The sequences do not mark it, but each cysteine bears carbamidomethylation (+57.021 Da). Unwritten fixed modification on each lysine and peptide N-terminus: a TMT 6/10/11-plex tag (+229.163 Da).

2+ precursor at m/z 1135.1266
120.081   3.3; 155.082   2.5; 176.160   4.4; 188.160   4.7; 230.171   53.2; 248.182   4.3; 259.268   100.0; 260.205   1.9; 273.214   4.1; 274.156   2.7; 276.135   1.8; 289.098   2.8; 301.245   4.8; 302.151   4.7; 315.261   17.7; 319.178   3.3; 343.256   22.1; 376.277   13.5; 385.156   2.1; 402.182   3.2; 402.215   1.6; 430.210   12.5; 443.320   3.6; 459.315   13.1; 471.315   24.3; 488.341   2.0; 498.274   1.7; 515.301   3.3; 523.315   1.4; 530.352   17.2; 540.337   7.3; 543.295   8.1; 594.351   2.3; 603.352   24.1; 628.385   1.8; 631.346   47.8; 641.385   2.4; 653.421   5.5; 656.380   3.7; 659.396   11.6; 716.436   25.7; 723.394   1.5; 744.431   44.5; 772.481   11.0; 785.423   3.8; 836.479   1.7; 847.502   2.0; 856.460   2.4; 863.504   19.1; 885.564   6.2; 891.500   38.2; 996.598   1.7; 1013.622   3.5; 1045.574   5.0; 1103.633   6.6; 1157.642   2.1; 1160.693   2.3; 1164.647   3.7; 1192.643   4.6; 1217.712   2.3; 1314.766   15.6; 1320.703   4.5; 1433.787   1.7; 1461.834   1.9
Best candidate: IQCLFPGFQLLEAM(+15.99)K (confidence 99%)
PTMs: oxidation on M14; Elemental formula: C99[13C]8H171N21[15N]2O26S2; Mass error: -1.3 ppm; Matched intensity: 72%; Cleavages seen: 13 of 14; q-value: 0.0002; Organism: Bacillus subtilis
Fragment matches: 230.17 cleaved tag, 631.35 b3, 744.43 b4, 891.50 b5, 716.44 a4, 471.32 b2, 603.35 a3, 343.26 b1, 863.50 a5, 315.26 a1, 530.35 y3-CH4SO, 1314.77 y10-CH4SO, 376.28 y1, 459.32 y2-CH4SO, 430.21 int. PGFQ, 659.40 y4-CH4SO, 772.48 y5-CH4SO, 543.30 int. PGFQL, 885.56 y6-CH4SO, 1045.57 b7, 302.15 int. FPG, 1192.64 b8, 1320.70 b9, 656.38 int. PGFQLL, 1164.65 a8, 443.32 a2, 1013.62 y7-CH4SO, 120.08 imm. F, 402.18 int. QCL, 1217.71 y9-CH4SO, 1160.69 y8-CH4SO, 594.35 y3, 1461.83 y11-CH4SO, 836.48 y5, 1433.79 b10, 723.39 y4, 523.32 y2

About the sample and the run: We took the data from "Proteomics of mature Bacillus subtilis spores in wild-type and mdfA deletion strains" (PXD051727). Sample origin: Bacillus subtilis PY79. Sample conditions: strain: PY79; material: mature spores; extract: high pH reversed-phase peptide fraction; fraction: 8. Enzyme: trypsin. Instrument for these spectra: Orbitrap Fusion.